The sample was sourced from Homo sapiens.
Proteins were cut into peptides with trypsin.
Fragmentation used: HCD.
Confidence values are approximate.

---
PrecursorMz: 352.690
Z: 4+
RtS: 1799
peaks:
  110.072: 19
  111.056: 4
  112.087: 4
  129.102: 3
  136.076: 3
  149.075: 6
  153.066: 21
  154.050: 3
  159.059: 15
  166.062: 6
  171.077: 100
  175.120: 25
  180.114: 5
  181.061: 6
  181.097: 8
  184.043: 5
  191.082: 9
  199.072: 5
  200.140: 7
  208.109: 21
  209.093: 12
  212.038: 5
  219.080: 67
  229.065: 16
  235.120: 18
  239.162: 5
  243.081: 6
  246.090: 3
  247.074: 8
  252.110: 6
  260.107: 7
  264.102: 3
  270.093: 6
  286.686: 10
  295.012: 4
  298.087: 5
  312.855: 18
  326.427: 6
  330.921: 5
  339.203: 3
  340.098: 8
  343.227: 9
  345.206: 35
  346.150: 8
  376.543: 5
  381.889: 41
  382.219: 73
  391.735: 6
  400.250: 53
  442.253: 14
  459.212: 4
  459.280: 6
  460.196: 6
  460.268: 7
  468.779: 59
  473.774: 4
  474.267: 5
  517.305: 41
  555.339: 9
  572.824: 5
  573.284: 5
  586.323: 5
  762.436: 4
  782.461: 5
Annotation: 175.12 (y1 +R), 459.28 (y3 +QR), 286.69 (y4²⁺ +L), 343.23 (y5²⁺ +I), 400.25 (y6²⁺ +N), 468.78 (y7²⁺ +H), 312.86 (y7³⁺), 517.31 (y8²⁺ +P), 345.21 (y8³⁺), 247.07 (b2 +DM), 442.25 (y3-NH3), 555.34 (y4-NH3), 782.46 (y6-NH3), 391.74 (y6-NH3²⁺), 460.27 (y7-NH3²⁺), 572.82 (y9-NH3²⁺), 229.07 (b2-H2O), 219.08 (a2), 235.12 (int. PH), 252.11 (int. HN), 260.11 (int. MQ), 110.07 (imm. H), 112.09 (imm. R-NH3)
Peptide matches:
1. DMQPHNILQRR, probability 0.99
PTMs: none; Chemical formula: C58H98N22O17S; Calculated mass: 1406.7201 Da; Intensity explained: 49%; Protein: Nuclear receptor-interacting protein 3 (NRIP3, Q9NQ35); Position in protein: 57-67; Residues whose order the peaks leave open: D1-M2, Q9-R10